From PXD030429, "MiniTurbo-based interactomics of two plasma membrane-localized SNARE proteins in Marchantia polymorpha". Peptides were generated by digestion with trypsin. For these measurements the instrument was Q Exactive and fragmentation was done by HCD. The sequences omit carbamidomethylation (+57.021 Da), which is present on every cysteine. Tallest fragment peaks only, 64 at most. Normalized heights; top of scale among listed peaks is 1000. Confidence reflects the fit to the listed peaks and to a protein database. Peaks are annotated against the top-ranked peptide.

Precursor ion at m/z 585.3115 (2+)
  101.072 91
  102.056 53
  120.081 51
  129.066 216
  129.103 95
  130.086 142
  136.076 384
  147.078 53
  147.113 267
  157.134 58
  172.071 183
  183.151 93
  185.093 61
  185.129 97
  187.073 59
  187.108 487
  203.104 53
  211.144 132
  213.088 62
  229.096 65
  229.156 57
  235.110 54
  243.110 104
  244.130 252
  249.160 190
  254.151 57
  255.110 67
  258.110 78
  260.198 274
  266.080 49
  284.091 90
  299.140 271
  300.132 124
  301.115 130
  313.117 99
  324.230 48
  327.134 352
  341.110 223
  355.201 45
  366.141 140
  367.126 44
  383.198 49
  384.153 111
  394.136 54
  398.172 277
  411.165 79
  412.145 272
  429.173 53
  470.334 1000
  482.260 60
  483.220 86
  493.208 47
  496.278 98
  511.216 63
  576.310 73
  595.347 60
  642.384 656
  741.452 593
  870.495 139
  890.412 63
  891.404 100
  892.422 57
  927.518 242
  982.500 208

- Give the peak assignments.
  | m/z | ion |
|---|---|
| 470.334 | y4 |
| 642.384 | y6 |
| 741.452 | y7 |
| 260.198 | y2 |
| 412.145 | b5-NH3 |
| 147.113 | y1 |
| 927.518 | y9 |
| 129.066 | b2 |
| 172.071 | int(GN) |
| 130.086 | y1-NH3 |
| 870.495 | y8 |
| 211.144 | int(PI) |
| 301.115 | int(NGE) |
| 300.132 | b4 |
| 243.110 | b3 |
| 129.103 | y1-H2O |
| 183.151 | int(PI-CO) |
| 101.072 | a2 |
| 411.165 | b5-H2O |
| 576.310 | parent-H2O^2 |
| 229.096 | int(GNG) |
| 511.216 | b6-NH3 |
| 213.088 | int(DP) |
| 185.093 | int(DP-CO) |
| 187.073 | int(GE) |
| 892.422 | b10-H2O |
| 102.056 | immonium E |
| 429.173 | b5 |
| 324.230 | int(PII) |

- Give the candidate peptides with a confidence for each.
  AGNGEVGDPIIK (prob. 99%)

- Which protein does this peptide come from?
  ARID domain-containing protein (AXG93_1962s1690, A0A176WG42), residues 356 to 367.

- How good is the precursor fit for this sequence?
  m/z calculated: 585.3117. Resulting error: -0.3 ppm.